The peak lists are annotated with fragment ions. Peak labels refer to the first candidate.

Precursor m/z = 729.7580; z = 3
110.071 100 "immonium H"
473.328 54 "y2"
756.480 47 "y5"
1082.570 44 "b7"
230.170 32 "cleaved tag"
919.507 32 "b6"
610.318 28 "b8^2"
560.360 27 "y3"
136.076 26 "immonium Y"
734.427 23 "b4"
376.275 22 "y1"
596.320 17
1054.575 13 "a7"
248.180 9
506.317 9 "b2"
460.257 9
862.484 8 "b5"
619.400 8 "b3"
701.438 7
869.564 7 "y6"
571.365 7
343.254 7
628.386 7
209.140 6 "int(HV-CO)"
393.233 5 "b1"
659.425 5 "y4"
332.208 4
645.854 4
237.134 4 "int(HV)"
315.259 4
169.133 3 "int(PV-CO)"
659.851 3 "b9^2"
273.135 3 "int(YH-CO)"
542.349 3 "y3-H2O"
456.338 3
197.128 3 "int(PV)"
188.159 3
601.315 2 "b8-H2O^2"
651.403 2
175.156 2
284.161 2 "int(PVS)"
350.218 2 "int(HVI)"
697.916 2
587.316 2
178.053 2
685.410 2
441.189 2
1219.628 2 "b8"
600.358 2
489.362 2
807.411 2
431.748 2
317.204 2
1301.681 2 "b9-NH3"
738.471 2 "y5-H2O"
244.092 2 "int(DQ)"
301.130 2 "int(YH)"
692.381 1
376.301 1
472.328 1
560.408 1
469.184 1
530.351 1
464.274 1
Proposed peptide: [TMT6plex]-YLLDQGYHVIPVSPK[TMT6plex]
P(correct): 99%
Other contenders: -
Precursor error: +0.8 ppm; Residues the ladder does not order: none

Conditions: The proteins had been digested by trypsin.